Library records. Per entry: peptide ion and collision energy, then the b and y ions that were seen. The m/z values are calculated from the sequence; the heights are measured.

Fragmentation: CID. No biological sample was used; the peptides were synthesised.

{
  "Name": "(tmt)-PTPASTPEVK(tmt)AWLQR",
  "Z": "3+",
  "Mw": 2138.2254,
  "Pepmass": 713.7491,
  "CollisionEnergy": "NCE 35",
  "mass_to_charge": [303.178, 416.262, 428.271, 515.822, 565.356, 596.361, 602.341, 673.378, 678.404, 683.393, 728.927, 733.935, 769.453, 772.443, 784.440, 807.962, 856.488, 862.493, 881.493, 907.012, 919.035, 983.064, 1010.536, 1030.636, 1109.604, 1129.704, 1258.747, 1355.800, 1456.847, 1543.879, 1711.969],
  "intensity": [10, 31, 163, 31, 439, 71, 71, 92, 388, 92, 31, 224, 173, 112, 153, 31, 1000, 265, 10, 122, 224, 367, 122, 41, 20, 31, 10, 112, 10, 10, 10],
  "annotation": ["y2", "y3", "b2", "y6(2+)", "y7(2+)", "b4", "y4", "y5", "y9(2+)", "b5", "y10(2+)", "b10(2+)", "b11(2+)", "y11(2+)", "b6", "y12(2+)", "y13(2+)", "b12(2+)", "b7", "y14(2+)", "b13(2+)", "b14(2+)", "b8", "y6", "b9", "y7", "y8", "y9", "y10", "y11", "y13"]
}

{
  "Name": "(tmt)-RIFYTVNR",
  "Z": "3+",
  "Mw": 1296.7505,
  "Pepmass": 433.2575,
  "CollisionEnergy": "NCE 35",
  "mass_to_charge": [175.119, 193.639, 194.619, 245.143, 250.181, 289.162, 323.716, 326.674, 386.271, 388.230, 400.208, 405.247, 455.771, 456.751, 489.278, 499.355, 505.305, 562.327, 646.424, 652.341, 799.410, 809.487, 910.535, 912.494, 1009.603],
  "intensity": [270, 100, 20, 20, 30, 100, 70, 30, 50, 220, 100, 140, 250, 70, 370, 30, 380, 1000, 20, 170, 50, 10, 20, 20, 10],
  "annotation": ["y1", "b1(2+)", "y3(2+)", "y4(2+)", "b2(2+)", "y2", "b3(2+)", "y5(2+)", "b1", "y3", "y6(2+)", "b4(2+)", "b5(2+)", "y7(2+)", "y4", "b2", "b6(2+)", "b7(2+)", "b3", "y5", "y6", "b4", "b5", "y7", "b6"]
}

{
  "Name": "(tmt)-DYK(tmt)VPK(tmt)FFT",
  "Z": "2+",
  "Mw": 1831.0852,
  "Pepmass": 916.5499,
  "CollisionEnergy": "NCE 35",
  "mass_to_charge": [345.197, 386.234, 482.797, 508.260, 662.923, 709.952, 744.455, 771.460, 783.487, 857.021, 865.518, 868.513, 964.587, 967.581, 1061.640, 1324.839, 1487.903],
  "intensity": [90, 50, 20, 30, 60, 400, 1000, 60, 400, 540, 560, 750, 490, 180, 10, 40, 90],
  "annotation": ["b1", "y4(2+)", "b4(2+)", "b2", "y7(2+)", "b6(2+)", "y8(2+)", "y4", "b7(2+)", "b8(2+)", "b3", "y5", "b4", "y6", "b5", "y7", "y8"]
}

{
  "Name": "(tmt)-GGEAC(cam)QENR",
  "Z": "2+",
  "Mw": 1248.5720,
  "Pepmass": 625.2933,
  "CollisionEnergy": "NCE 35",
  "mass_to_charge": [175.119, 287.192, 289.162, 344.213, 353.650, 418.204, 473.256, 544.293, 546.263, 704.323, 706.294, 777.331, 832.382, 906.373, 961.425, 963.395, 1075.468],
  "intensity": [10, 50, 530, 60, 40, 40, 650, 400, 100, 420, 90, 480, 370, 40, 1000, 140, 330],
  "annotation": ["y1", "b1", "y2", "b2", "y5(2+)", "y3", "b3", "b4", "y4", "b5", "y5", "y6", "b6", "y7", "b7", "y8", "b8"]
}

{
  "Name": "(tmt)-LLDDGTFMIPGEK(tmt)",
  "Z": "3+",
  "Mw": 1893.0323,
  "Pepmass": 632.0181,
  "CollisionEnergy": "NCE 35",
  "mass_to_charge": [330.200, 376.276, 386.742, 505.318, 562.340, 604.831, 659.393, 772.477, 991.530, 1122.570, 1235.654],
  "intensity": [532, 76, 51, 51, 316, 38, 1000, 25, 76, 165, 177],
  "annotation": ["y4(2+)", "y1", "y5(2+)", "y2", "y3", "y9(2+)", "y4", "y5", "b7", "b8", "b9"]
}

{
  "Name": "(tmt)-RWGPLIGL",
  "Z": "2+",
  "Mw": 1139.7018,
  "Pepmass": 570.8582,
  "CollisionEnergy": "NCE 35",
  "mass_to_charge": [189.123, 302.207, 363.716, 386.271, 420.258, 476.800, 505.311, 512.344, 629.372, 726.425, 755.445, 839.509, 952.593, 1009.614],
  "intensity": [50, 40, 120, 130, 1000, 970, 550, 60, 80, 30, 30, 360, 90, 40],
  "annotation": ["y2", "y3", "b4(2+)", "b1", "b5(2+)", "b6(2+)", "b7(2+)", "y5", "b3", "b4", "y7", "b5", "b6", "b7"]
}

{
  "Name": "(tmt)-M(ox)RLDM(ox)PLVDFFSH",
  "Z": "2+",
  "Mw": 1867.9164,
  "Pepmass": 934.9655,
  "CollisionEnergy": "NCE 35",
  "mass_to_charge": [537.246, 652.273, 666.846, 740.380, 761.418, 813.915, 857.431, 908.453, 961.478, 1108.513, 1217.658, 1332.685],
  "intensity": [714, 286, 428, 143, 1000, 143, 714, 286, 286, 714, 143, 428],
  "annotation": ["y4", "y5", "b9(2+)", "b10(2+)", "b4", "b11(2+)", "b12(2+)", "b5", "y8", "y9", "b8", "b9"]
}

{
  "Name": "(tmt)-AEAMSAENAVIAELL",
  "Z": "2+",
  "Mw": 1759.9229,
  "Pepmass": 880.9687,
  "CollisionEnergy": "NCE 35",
  "mass_to_charge": [445.266, 558.350, 632.328, 657.418, 719.360, 728.455, 790.397, 842.498, 919.439, 971.541, 1033.482, 1104.519, 1129.610, 1203.588, 1316.672, 1331.688, 1387.709],
  "intensity": [111, 222, 111, 278, 111, 111, 222, 111, 111, 111, 111, 222, 56, 1000, 333, 56, 111],
  "annotation": ["y4", "y5", "b4", "y6", "b5", "y7", "b6", "y8", "b7", "y9", "b8", "b9", "y11", "b10", "b11", "y13", "b12"]
}

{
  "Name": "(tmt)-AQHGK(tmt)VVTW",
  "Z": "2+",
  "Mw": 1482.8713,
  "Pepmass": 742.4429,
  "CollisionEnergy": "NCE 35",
  "mass_to_charge": [301.207, 306.145, 429.266, 431.273, 490.806, 504.282, 528.314, 540.340, 566.325, 589.874, 592.343, 623.346, 640.398, 861.540, 918.561, 980.604, 1055.620, 1079.673, 1178.741, 1183.678],
  "intensity": [60, 20, 100, 10, 210, 10, 20, 500, 110, 1000, 20, 50, 560, 30, 120, 20, 90, 10, 10, 30],
  "annotation": ["b1", "y2", "b2", "y5(2+)", "b5(2+)", "y4", "y7(2+)", "b6(2+)", "b3", "b7(2+)", "y8(2+)", "b4", "b8(2+)", "y5", "y6", "b5", "y7", "b6", "b7", "y8"]
}

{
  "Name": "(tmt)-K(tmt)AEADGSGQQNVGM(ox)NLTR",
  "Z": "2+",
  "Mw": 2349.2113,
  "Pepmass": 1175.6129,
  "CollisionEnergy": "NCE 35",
  "mass_to_charge": [587.428, 787.508, 973.572, 1377.654, 1563.718],
  "intensity": [111, 111, 1000, 611, 56],
  "annotation": ["b1", "b3", "b5", "y13", "y15"]
}

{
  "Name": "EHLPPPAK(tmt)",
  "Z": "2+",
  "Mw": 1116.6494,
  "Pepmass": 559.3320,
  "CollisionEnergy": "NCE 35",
  "mass_to_charge": [239.126, 267.109, 321.213, 336.179, 369.739, 371.698, 376.276, 380.193, 426.281, 477.246, 544.366, 641.418, 738.471, 851.555],
  "intensity": [20, 150, 370, 10, 460, 10, 90, 780, 110, 20, 60, 60, 1000, 70],
  "annotation": ["b4(2+)", "b2", "y4(2+)", "b6(2+)", "y5(2+)", "b7(2+)", "y1", "b3", "y6(2+)", "b4", "y3", "y4", "y5", "y6"]
}

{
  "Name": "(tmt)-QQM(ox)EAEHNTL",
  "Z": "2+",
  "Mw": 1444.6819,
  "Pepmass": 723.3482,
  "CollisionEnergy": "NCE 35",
  "mass_to_charge": [484.251, 550.256, 607.277, 613.294, 657.801, 684.331, 762.365, 833.402, 962.445, 1099.504],
  "intensity": [105, 342, 974, 53, 1000, 53, 79, 105, 342, 105],
  "annotation": ["y4", "b7(2+)", "b8(2+)", "y5", "b9(2+)", "y6", "b4", "b5", "b6", "b7"]
}

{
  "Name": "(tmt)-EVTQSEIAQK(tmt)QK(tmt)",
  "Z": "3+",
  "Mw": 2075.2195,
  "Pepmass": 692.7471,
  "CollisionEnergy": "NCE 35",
  "mass_to_charge": [359.213, 376.276, 431.300, 458.281, 495.329, 504.334, 530.848, 559.329, 587.390, 651.911, 695.427, 759.456, 774.419, 786.953, 809.980, 850.983, 859.514, 861.592, 903.462, 989.651, 1016.546, 1060.688, 1087.583, 1173.772, 1215.642, 1302.815, 1389.847],
  "intensity": [370, 290, 110, 250, 200, 350, 350, 170, 390, 80, 70, 180, 150, 650, 390, 590, 1000, 280, 560, 160, 260, 220, 160, 50, 90, 20, 30],
  "annotation": ["b1", "y1", "y3(2+)", "b2", "y4(2+)", "y2", "y5(2+)", "b3", "y6(2+)", "y7(2+)", "y8(2+)", "y9(2+)", "b5", "b10(2+)", "y10(2+)", "b11(2+)", "y11(2+)", "y3", "b6", "y4", "b7", "y5", "b8", "y6", "b9", "y7", "y8"]
}